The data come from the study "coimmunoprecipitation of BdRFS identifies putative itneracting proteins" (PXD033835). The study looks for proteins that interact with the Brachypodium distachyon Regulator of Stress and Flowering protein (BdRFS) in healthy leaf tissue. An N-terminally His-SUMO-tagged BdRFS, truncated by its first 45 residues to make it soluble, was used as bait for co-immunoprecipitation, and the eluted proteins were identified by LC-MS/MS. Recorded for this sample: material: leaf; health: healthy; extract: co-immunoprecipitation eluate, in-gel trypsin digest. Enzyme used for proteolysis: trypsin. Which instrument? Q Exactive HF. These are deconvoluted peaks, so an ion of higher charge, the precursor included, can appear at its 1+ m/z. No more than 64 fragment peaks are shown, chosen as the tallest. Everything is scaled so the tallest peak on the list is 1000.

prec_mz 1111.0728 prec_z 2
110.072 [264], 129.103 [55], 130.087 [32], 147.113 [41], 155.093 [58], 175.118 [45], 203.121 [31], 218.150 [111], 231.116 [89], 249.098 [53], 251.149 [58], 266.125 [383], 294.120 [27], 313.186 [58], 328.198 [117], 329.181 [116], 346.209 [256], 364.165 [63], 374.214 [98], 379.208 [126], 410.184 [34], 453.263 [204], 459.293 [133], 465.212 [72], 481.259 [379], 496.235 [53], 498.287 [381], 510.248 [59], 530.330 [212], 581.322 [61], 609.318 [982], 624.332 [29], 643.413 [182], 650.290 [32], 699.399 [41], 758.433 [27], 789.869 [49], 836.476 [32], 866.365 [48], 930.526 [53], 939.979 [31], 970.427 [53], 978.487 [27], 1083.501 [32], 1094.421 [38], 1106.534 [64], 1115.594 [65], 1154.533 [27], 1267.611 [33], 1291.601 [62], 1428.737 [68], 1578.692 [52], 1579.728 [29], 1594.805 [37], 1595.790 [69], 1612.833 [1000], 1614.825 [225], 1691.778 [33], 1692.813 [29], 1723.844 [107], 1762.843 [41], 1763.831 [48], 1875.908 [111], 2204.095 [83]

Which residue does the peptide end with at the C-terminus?
Lysine (K).

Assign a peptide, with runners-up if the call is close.
VMIHQPSGGAQGQATDIAIQAK
Confidence: 99%

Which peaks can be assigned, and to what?
y1+ +K	147.11
y2+ +A	218.15
y3+ +Q	346.21
y4+ +I	459.29
y5+ +A	530.33
y6+ +I	643.41
y7+ +D	758.43
y9+ +AT	930.53
y11+ +GQ	1115.59
y15+	1428.74
y17+ +PS	1612.83
b2+ +VM	231.12
b4+ +IH	481.26
b5+ +Q	609.32
b10+	978.49
b11+ +Q	1106.53
b13+ +GQ	1291.60
b16++ +ATD	789.87
b18+ +IA	1762.84
y1-H2O+	129.10
y1-NH3+	130.09
y3-H2O+	328.20
y3-NH3+	329.18
y17-H2O+	1594.81
y17-NH3+	1595.79
y18-NH3+	1723.84
a2+	203.12
a4+	453.26
a5+	581.32
int(IH)	251.15
int(HQ)	266.13
int(AIQ)	313.19
int(IHQ)	379.21
int(MIHQ)	510.25
immonium H	110.07
b18+ isotope	1763.83

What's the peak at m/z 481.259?
For m/z 481.259, the assignment is b4+: the first 4 residues (VMIH), charge 1+.

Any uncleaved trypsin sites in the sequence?
No, none.